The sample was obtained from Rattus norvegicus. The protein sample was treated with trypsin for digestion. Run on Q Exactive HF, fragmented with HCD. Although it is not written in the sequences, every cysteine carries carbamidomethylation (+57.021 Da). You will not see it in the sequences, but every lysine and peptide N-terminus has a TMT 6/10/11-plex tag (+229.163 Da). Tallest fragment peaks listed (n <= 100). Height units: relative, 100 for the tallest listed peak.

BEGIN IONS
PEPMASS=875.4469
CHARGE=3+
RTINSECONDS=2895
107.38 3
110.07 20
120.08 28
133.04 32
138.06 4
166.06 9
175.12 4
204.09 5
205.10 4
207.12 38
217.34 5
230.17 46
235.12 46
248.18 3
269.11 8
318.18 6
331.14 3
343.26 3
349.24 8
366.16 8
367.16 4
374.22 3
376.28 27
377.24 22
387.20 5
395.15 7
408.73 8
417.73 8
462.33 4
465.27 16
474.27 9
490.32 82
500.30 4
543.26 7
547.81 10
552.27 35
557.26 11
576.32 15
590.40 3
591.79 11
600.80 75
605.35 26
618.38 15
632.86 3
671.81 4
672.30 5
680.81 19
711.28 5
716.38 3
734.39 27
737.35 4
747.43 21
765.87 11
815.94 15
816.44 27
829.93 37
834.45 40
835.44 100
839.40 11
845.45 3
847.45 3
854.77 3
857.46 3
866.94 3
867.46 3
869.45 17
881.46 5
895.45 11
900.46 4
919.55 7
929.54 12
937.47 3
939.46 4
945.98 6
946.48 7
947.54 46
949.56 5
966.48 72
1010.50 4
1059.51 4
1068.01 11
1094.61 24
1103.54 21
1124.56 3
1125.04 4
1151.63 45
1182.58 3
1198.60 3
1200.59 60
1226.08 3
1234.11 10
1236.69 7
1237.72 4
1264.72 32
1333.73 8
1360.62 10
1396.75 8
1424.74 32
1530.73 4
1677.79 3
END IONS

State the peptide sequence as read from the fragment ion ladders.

Neutral mass 2623.319 Da (precursor m/z 875.4469, 3+).

y ladder as read from the C-terminus, with water plus a proton (19.018) as the base:
y1 376.28: +357.26 = K(+229.16)
y3 605.35: +229.07 = possibly D + N (order not shown)
y4 734.39: +129.04 = E
y5 835.44: +101.05 = T
y6 966.48: +131.04 = M
y7 1103.54: +137.06 = H
y8 1200.59: +97.05 = P
y9 1360.62: +160.03 = C(+57.02)
y11 1530.73: +170.11 = possibly A + V, or G + L/I (order not shown)
y12 1677.79: +147.06 = F
Interval from the last y ion to the full peptide (MH+): 946.54 = a stretch of undetermined residues

Start at 1.007 (a proton) and follow the b series from the N-terminus:
b1 377.24: +376.23 = F with the terminal +229.16
b2 490.32: +113.08 = L/I
b3 618.38: +128.06 = Q
b4 747.43: +129.05 = E
b5 834.45: +87.02 = S
b6 947.54: +113.09 = L/I
b7 1094.61: +147.07 = F
b8 1151.63: +57.02 = G
b9 1264.72: +113.09 = L/I
b10 1424.74: +160.02 = C(+57.02)

That gives FLQESLFGLCPHMTE[229.07]K; these steps do not settle the rest. Leu and Ile weigh the same, so both are written L.

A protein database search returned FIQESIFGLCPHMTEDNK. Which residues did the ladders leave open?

- DN: calculated 229.070, observed 229.07
The whole peptide comes to 2623.318 Da, against 2623.319 measured.

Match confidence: very strong, 99%
Labelled peaks:
y5	835.44
b2	490.32
y8++	600.80
y6	966.48
y8	1200.59
b6	947.54
internal-PH	235.12
tag ion	230.17
b8	1151.63
b5	834.45
internal-PH-CO	207.12
b12++	829.93
y7++	552.27
b9	1264.72
b10	1424.74
imm C(cam)	133.04
imm F	120.08
y4	734.39
y1	376.28
b5-H2O	816.44
y3	605.35
b7	1094.61
b1	377.24
y7	1103.54
b4	747.43
imm H	110.07
y9++	680.81
prec-H2O+++	869.45
b3	618.38
b6-H2O	929.54
b13++	895.45
y8-H2O++	591.79
y11++	765.87
y12++	839.40
b16++	1068.01
y9	1360.62
a10	1396.75
internal-PHM	366.16
internal-HM	269.11
a1	349.24
b14++ isotope	946.48
internal-CPH	395.15
y7-H2O++	543.26
a6	919.55
internal-IFG	318.18
b14++	945.98
y9-NH3++	672.30
internal-PHMTED	711.28
y14++	939.46
y9-H2O++	671.81
internal-FG	205.10
a2	462.33
b17++	1125.04
y11	1530.73
b16-NH3++	1059.51
b15++	1010.50
y10++	737.35
y8-H2O	1182.58
y12	1677.79
internal-GLC	331.14
y4-H2O	716.38
b14-NH3++	937.47